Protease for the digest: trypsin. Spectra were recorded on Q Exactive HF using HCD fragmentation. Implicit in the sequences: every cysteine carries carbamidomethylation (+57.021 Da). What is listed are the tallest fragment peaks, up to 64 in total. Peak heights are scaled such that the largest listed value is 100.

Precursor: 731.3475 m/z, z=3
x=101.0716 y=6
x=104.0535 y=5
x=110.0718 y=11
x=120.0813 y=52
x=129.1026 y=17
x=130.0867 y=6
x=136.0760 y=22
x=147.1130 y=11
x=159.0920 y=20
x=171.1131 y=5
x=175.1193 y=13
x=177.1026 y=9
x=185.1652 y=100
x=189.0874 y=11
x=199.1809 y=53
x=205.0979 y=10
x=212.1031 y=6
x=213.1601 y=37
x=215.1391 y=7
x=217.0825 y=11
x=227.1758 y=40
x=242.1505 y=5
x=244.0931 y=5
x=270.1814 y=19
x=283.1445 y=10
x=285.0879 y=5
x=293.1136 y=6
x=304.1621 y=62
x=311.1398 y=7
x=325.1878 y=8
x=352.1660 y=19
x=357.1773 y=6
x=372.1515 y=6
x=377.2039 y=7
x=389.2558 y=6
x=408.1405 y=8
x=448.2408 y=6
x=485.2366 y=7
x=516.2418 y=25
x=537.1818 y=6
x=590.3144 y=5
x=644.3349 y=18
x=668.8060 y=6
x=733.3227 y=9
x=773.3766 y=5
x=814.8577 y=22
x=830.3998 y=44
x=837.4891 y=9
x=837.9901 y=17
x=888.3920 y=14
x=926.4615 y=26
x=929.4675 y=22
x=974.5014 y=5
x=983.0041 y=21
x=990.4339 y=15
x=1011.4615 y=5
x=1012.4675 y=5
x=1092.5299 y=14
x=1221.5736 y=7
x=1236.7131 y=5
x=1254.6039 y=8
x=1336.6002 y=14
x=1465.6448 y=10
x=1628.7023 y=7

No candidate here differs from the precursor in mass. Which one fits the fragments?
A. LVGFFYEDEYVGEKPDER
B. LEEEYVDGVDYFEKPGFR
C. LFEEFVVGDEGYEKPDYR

A. Matched b and y ions stand at 19 for A, 1 for B and 1 for C.

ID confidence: 99%
What each peak is:
m/z 175.1193: y1
m/z 304.1621: y2
m/z 516.2418: y4
m/z 644.3349: y5
m/z 773.3766: y6
m/z 830.3998: y7
m/z 929.4675: y8
m/z 1092.5299: y9
m/z 1221.5736: y10
m/z 1336.6002: y11
m/z 668.8060: y11++
m/z 1465.6448: y12
m/z 733.3227: y12++
m/z 1628.7023: y13
m/z 814.8577: y13++
m/z 888.3920: y14++
m/z 990.4339: y16++
m/z 213.1601: b2
m/z 270.1814: b3
m/z 185.1652: a2
m/z 177.1026: int. GF-CO
m/z 205.0979: int. GF
m/z 283.1445: int. FY-CO
m/z 293.1136: int. YE
m/z 311.1398: int. FY
m/z 352.1660: int. GFF
m/z 408.1405: int. YED
m/z 537.1818: int. YEDE
m/z 120.0813: immonium F
m/z 136.0760: immonium Y